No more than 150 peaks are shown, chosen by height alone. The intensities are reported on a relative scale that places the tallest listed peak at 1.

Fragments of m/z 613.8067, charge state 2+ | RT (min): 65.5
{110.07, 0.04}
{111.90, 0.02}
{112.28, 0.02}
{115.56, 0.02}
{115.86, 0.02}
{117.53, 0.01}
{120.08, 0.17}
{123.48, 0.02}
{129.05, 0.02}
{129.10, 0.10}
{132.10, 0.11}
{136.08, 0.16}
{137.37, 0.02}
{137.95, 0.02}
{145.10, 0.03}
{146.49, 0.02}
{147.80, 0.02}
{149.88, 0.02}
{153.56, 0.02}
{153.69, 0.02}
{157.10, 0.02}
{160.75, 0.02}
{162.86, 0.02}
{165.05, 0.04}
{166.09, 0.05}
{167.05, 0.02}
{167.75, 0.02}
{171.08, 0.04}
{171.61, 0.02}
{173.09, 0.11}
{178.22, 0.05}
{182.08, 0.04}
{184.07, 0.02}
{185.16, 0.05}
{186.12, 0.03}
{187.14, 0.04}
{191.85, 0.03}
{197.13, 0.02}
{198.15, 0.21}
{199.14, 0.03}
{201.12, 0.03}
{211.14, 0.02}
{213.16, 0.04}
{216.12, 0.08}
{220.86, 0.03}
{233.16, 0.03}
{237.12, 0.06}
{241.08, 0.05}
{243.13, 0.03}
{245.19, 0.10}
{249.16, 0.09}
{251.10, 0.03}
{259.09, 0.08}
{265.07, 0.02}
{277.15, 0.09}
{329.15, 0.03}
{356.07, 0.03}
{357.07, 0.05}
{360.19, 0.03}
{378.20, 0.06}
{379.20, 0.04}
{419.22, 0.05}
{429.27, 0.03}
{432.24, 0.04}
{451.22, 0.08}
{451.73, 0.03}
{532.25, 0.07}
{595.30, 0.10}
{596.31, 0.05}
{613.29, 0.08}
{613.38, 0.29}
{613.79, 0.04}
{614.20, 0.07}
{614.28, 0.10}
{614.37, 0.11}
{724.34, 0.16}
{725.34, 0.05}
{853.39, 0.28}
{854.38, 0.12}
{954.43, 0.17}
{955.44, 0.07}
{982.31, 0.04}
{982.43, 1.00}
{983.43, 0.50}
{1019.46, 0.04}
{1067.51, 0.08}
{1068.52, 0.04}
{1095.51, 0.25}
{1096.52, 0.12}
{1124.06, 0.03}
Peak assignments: 982.43 -> b(7) | 983.43 -> b(7) isotope | 853.39 -> b(6) | 1095.51 -> b(8) | 954.43 -> a(7) | 120.08 -> imm F | 724.34 -> b(5) | 136.08 -> imm Y | 854.38 -> b(6) isotope | 1096.52 -> b(8) isotope | 132.10 -> y(1) | 245.19 -> y(2) | 595.30 -> b(4) | 1067.51 -> a(8) | 259.09 -> EE internal | 955.44 -> a(7) isotope | 596.31 -> b(4) isotope | 241.08 -> EE-H2O internal | 1068.52 -> a(8) isotope | 432.24 -> b(3) | 243.13 -> EL internal
Peptide: RQFYEEELI
Assignment confidence: 99%
Mods: none
Elemental formula: C56H83N13O18
Precursor error: +0.8 ppm
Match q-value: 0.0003
From protein: Tuberin (TSC2, P49815)
Taxon: Homo sapiens
Neutral mass: 1225.599 Da
Stretches of unproven order: R1-F3

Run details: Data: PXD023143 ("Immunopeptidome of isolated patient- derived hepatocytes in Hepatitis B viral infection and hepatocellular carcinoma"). This one is from Homo sapiens. Conditions of this sample: extract: HLA-I bound peptides (immunoprecipitation). The peptides under study were measured in the absence of a protease digestion step. Precursors were fragmented using HCD; instrument: Orbitrap Fusion Lumos.